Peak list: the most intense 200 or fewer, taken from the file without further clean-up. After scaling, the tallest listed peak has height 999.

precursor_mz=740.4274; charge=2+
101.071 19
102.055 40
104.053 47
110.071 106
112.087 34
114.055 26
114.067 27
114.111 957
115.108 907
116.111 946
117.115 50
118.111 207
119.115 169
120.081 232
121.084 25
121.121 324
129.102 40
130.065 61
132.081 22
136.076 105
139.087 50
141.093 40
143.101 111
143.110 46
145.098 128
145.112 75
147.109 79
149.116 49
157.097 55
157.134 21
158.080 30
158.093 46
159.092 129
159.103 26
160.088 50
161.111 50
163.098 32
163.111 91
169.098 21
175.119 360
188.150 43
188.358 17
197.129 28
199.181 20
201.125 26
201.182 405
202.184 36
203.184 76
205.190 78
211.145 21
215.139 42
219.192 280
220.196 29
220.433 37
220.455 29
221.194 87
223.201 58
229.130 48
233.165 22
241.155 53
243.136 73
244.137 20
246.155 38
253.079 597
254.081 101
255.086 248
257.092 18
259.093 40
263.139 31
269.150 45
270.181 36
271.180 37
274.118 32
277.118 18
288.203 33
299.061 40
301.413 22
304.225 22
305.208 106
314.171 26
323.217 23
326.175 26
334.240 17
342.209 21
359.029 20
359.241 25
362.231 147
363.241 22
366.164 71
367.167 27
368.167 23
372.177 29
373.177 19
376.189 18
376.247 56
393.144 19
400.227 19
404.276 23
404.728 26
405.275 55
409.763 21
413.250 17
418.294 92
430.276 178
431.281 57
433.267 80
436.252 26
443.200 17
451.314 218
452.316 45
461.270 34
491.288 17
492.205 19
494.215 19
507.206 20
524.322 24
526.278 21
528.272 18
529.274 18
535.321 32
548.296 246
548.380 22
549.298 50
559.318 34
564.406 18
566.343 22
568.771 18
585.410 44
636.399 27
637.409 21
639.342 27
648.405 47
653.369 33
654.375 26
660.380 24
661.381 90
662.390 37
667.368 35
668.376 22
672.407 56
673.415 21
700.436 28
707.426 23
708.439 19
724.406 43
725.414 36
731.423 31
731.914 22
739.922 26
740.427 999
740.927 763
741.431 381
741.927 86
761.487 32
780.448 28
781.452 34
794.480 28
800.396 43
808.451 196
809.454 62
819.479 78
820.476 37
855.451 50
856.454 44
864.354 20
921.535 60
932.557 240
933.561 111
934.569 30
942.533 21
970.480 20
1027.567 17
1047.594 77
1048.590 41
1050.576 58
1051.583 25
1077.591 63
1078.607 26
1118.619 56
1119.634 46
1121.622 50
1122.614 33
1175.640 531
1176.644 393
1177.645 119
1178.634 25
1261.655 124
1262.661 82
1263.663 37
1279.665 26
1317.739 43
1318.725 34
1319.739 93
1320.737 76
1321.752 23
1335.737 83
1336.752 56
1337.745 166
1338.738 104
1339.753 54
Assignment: (+304.21)-GADLFIEALAR - high
PTMs: an iTRAQ 8-plex tag on the N-terminus
Matched intensity: 50%
Backbone bonds with an ion: 10 of 10
Source protein: Glycogen [starch] synthase (C7M84_001800, A0A423TSU1)
Position in protein: 308-318
Species: Penaeus vannamei
Observed mass: 1478.840 Da
Order not fixed by the main ion series: none
Peak annotations:
| m/z | ion |
|---|---|
| 175.119 | y1 |
| 246.155 | y2 |
| 359.241 | y3 |
| 430.276 | y4 |
| 559.318 | y5 |
| 672.407 | y6 |
| 819.479 | y7 |
| 932.557 | y8 |
| 1047.594 | y9 |
| 1118.619 | y10 |
| 362.231 | b1 |
| 433.267 | b2 |
| 548.296 | b3 |
| 661.381 | b4 |
| 808.451 | b5 |
| 921.535 | b6 |
| 1050.576 | b7 |
| 1121.622 | b8 |
| 158.093 | y1-NH3 |
| 229.130 | y2-NH3 |
| 342.209 | y3-NH3 |
| 413.250 | y4-NH3 |
| 334.240 | a1 |
| 405.275 | a2 |
| 731.423 | parent-H2O 2+ |
| 731.914 | parent-NH3 2+ |
| 740.427 | parent 2+ |
| 314.171 | int(IEA) |
| 376.189 | int(DLF) |
| 102.055 | imm. E |
| 112.087 | imm. R-NH3 |
| 114.111 | reporter |
| 115.108 | reporter |
| 116.111 | reporter |
| 117.115 | reporter |
| 118.111 | reporter |
| 119.115 | reporter |
| 121.121 | reporter |
| 431.281 | y4 M+1 |
| 549.298 | b3 M+1 |
| 662.390 | b4 M+1 |
| 673.415 | y6 M+1 |
| 740.927 | parent 2+ M+1 |
| 741.431 | parent 2+ M+2 |
| 741.927 | parent 2+ M+3 |
| 809.454 | b5 M+1 |
| 820.476 | y7 M+1 |
| 933.561 | y8 M+1 |
| 934.569 | y8 M+2 |
| 1048.590 | y9 M+1 |
| 1051.583 | b7 M+1 |

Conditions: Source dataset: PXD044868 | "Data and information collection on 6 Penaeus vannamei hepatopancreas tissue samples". The biological source of the sample is Penaeus vannamei. Conditions of this sample: material: hepatopancreas; treatment: white spot syndrome virus infection; time: 12 h post infection. Proteins were cut into peptides with trypsin. Source instrument: Q Exactive HF.